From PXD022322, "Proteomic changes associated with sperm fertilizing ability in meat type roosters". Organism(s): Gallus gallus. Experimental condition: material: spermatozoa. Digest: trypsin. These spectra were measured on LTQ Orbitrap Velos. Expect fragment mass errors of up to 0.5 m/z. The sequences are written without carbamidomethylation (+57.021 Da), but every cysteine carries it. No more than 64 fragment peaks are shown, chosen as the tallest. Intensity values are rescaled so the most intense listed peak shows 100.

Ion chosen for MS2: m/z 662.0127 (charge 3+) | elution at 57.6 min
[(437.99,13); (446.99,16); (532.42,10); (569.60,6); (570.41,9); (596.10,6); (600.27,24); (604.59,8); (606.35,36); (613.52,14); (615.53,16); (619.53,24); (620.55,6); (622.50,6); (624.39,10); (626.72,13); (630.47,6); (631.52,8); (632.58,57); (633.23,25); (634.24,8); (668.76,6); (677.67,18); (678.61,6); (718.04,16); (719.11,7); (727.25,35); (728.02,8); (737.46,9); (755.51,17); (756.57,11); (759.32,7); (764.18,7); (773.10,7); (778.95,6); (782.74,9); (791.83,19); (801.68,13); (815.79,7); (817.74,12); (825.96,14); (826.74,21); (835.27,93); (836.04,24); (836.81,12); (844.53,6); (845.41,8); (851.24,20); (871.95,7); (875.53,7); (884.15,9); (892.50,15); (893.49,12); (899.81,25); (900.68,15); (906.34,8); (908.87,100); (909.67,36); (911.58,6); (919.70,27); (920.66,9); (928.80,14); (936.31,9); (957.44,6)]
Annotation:
y16^2 908.87
y15^2 835.27
y16^3 or b11-18^2 606.35
y13^2 727.25
b17^2 919.70
b16^2 851.24
y12^2 677.67
y7 755.51
b11^2 615.53
y8 892.50
b15^2 801.68
y7 13C 756.57
b5 532.42
y7-18 737.46
b6 631.52
y8-17 875.53
b14^2 773.10
Call: APFSEVSKFVHDSIGVHK
Estimated probability: 0.99
Mass error: -2.6 ppm; Matched intensity: 42%; Cleavages seen: 10 of 17; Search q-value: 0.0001; Measured neutral mass: 1983.016 Da; Order taken from the database: A1-P2, S4-E5, S7-V10, D12-I14